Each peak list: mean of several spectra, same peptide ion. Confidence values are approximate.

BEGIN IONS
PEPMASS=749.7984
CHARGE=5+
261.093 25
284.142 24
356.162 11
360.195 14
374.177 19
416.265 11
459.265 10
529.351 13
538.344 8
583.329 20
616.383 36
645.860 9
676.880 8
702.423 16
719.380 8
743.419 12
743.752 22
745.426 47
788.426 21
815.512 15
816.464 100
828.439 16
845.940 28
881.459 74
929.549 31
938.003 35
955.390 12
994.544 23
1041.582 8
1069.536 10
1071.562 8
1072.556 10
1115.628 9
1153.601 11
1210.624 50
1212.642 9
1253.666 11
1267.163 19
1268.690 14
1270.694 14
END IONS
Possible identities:
1. NLQEEDIKVVLAIANDSHLMADLPWIAESIQLR (prob. 0.90)
PTMs: none
Calculated mass: 3743.9556 Da
Intensity explained: 46%
Protein match: Phosphoenolpyruvate carboxylase (ppc, P00864)
Protein positions: 800-832
Residues whose order the peaks leave open: N1-A12, I13-D22, Q31-R33
Annotated peaks: y3 (416.265), y4 (529.351), y5 (616.383), y6 (745.426), y7 (816.464), y8 (929.549), y9 (1115.628), b12++ (676.880), b22++ (1210.624), b23++ (1267.163), y16-H2O++ (938.003), int. PW (284.142)

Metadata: The sample was taken from Escherichia coli. Tandem mass spectra were obtained by HCD.